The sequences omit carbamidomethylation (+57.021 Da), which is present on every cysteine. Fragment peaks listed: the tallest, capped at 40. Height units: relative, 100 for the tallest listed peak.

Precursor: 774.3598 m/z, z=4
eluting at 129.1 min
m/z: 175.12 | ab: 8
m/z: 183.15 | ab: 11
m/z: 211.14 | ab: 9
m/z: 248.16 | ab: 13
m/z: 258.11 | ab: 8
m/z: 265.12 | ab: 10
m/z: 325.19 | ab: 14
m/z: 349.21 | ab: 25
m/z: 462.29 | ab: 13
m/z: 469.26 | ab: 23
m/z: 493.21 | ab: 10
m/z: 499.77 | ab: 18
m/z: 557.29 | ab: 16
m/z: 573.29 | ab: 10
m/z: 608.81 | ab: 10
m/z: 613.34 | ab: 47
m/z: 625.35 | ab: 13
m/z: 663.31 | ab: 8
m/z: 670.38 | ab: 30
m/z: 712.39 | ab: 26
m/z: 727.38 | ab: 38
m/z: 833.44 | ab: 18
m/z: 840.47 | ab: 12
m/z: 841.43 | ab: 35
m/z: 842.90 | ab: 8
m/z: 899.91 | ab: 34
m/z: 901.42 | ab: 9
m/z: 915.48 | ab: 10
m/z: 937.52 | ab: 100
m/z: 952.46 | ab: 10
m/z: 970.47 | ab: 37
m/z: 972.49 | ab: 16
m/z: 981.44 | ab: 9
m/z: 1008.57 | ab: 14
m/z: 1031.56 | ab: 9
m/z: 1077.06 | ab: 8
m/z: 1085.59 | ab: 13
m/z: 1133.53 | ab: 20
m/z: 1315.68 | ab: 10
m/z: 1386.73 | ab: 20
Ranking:
  KEDALLYQSKDYNDDYYEESYLTTK (0.99)
Mods: none
Monoisotopic mass: 3093.3979 Da
Precursor mass error: +3.9 ppm
Explained intensity: 40%
Source protein: Emerin (Emd, O08579)
Position in protein: 80-104
Protein's organism: Mus musculus
Neutral mass: 3093.410 Da
Ion assignments: y2 at 248.16; y3 at 349.21; y4 at 462.29; y5 at 625.35; y6 at 712.39; y7 at 841.43; y8 at 970.47; y9 at 1133.53; b5 at 557.29; b6 at 670.38; b7 at 833.44; b15²⁺ at 899.91; b16²⁺ at 981.44; y8-H2O at 952.46

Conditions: This sample is of Mus musculus origin. Sample conditions: strain: conditionally immortalized mouse podocyte line; material: differentiated podocytes (cultured cells); treatment: dasatinib; dose: 2 µM; time: 1 h treatment; extract: phosphotyrosine immunoprecipitation, in-gel trypsin digest. Protein cleavage by trypsin. Measured on Q Exactive.